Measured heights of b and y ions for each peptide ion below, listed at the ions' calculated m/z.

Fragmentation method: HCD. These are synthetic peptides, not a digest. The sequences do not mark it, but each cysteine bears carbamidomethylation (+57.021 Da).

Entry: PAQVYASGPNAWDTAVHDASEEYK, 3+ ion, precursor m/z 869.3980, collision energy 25
147.113	15	y1
169.097	13	b2
297.156	100	b3
310.176	19	y2
396.224	64	b4
559.287	27	b5
568.261	6	y4
625.288	12	y11 2+
630.325	16	b6
717.357	10	b7
726.330	16	y6
774.378	10	b8
775.842	9	y13 2+
916.908	31	y16 2+
945.419	39	y17 2+
978.416	22	y8
988.935	53	y18 2+
1024.453	52	y19 2+
1056.511	11	b11
1105.985	80	y20 2+
1148.522	12	y10
1155.519	38	y21 2+
1364.596	12	y12

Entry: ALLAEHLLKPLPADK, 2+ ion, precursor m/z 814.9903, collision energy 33
147.113	8	y1
185.128	29	b2
262.140	20	y2
298.213	26	b3
333.177	6	y3
369.250	11	b4
430.230	100	y4
498.292	6	b5
543.314	4	y5
543.837	2	b10 2+
566.348	18	y10 2+
600.379	1	b11 2+
630.869	5	y11 2+
635.351	29	b6
640.366	49	y6
648.906	1	b12 2+
666.388	12	y12 2+
684.424	2	b13 2+
722.930	14	y13 2+
741.938	9	b14 2+
748.435	41	b7
768.461	22	y7
779.472	3	y14 2+
861.519	27	b8
881.545	24	y8
989.614	11	b9
994.630	17	y9
1086.667	3	b10
1131.688	17	y10
1199.751	20	b11
1260.731	8	y11
1331.768	8	y12
1367.841	1	b13
1444.852	3	y13

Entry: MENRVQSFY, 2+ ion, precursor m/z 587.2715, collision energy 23
182.081	70	y1
261.090	20	b2
329.150	52	y2
375.133	2	b3
379.684	10	b6 2+
416.182	23	y3
423.200	32	b7 2+
496.735	34	b8 2+
521.751	1	y8 2+
531.234	13	b4
544.240	10	y4
630.303	29	b5
643.309	3	y5
758.361	100	b6
799.410	4	y6
845.393	90	b7
913.453	35	y7
992.462	83	b8
1042.495	16	y8